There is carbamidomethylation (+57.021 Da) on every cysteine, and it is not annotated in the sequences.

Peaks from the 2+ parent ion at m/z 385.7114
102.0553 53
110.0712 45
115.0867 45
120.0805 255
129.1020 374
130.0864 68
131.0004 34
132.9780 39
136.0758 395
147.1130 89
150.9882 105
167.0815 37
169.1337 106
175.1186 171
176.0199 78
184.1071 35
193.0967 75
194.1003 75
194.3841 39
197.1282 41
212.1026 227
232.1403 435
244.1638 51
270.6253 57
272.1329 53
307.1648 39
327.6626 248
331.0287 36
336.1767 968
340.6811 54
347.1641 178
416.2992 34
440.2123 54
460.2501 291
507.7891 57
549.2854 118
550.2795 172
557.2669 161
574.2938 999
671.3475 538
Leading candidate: VPNLDGR, 99%
PTMs: none | Formula: C32H55N11O11 | Precursor mass error: -0.0 ppm | Bonds covered: 6 of 6 | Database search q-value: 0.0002 | Protein match: Protein FMP25, mitochondrial (FMP25, Q08023) | Protein positions: 179-185 | Species: Saccharomyces cerevisiae | Order taken from the database: none
Labelled peaks:
169.13: a2
175.12: y1
184.11: internal PN-28
197.13: b2
212.10: internal PN
232.14: y2
327.66: y6-17^2+
336.18: y6^2+
347.16: y3
440.21: internal PNLD
460.25: y4
557.27: y5-17
574.29: y5
671.35: y6

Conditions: Sample origin: Saccharomyces cerevisiae. Recorded for this sample: material: mitochondria. The protein sample was treated with trypsin for digestion. Mass spectrometer used: Orbitrap Exploris 480.